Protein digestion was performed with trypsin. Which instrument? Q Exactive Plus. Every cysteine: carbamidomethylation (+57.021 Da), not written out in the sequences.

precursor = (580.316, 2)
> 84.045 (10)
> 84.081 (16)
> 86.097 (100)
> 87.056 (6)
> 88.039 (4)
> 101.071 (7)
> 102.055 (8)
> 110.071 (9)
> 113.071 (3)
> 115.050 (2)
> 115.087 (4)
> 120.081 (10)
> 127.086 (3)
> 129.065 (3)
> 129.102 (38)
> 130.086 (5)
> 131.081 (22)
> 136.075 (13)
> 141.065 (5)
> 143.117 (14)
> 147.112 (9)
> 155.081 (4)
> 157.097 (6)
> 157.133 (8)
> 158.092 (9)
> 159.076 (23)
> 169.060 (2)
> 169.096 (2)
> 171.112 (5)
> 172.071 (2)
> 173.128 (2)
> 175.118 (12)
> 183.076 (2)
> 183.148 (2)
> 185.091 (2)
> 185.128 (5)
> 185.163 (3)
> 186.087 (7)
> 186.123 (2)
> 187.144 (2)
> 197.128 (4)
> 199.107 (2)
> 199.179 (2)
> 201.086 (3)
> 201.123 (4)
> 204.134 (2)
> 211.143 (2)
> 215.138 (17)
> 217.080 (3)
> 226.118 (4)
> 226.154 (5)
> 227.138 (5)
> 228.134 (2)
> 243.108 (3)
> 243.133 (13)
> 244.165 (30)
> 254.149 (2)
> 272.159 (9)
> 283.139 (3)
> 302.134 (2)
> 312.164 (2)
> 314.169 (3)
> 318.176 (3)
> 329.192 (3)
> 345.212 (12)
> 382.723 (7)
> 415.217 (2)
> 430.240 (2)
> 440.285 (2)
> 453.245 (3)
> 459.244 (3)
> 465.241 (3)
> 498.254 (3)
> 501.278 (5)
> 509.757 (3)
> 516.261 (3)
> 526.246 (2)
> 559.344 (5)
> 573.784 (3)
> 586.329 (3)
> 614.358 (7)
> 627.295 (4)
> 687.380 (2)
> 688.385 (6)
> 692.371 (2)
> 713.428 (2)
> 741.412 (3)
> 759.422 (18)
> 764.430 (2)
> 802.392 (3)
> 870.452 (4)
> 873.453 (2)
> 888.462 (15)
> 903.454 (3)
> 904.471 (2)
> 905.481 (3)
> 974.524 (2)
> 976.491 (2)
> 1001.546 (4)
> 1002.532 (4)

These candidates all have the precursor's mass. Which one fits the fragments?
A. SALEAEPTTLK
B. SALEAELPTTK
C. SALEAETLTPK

Answer: C

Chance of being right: 0.99
Ion assignments: imm. E-H2O = 84.045; imm. K-NH3 = 84.081; imm. L/I = 86.097; imm. E = 102.055; y1-H2O = 129.102; y1-NH3 = 130.086; a2 = 131.081; b2-H2O = 141.065; y1 = 147.112; internal-AL-CO = 157.133; b2 = 159.076; internal-TP-CO = 171.112; internal-EA-H2O = 183.076; internal-AL = 185.128; internal-TL-CO = 187.144; internal-TL-H2O = 197.128; internal-TP = 199.107; internal-EA = 201.086; internal-TL = 215.138; y2-H2O = 226.154; y2-NH3 = 227.138; internal-LE = 243.133; y2 = 244.165; b3-H2O = 254.149; b3 = 272.159; internal-AET = 302.134; internal-ALE = 314.169; y3 = 345.212; internal-AETL = 415.217; y4-H2O = 440.285; y9 2+ = 501.278; y5 = 559.344; y6 = 688.385; y7-H2O = 741.412; y7 = 759.422; y8-H2O = 870.452; y8 = 888.462; y9 = 1001.546
Apparently also in the isolation window: GVECVIATPGR (2+), giving b2 = 157.097; y1 = 175.118; y3 = 329.192; y4 = 430.240; y6 = 614.358; y7 = 713.428; y8 = 873.453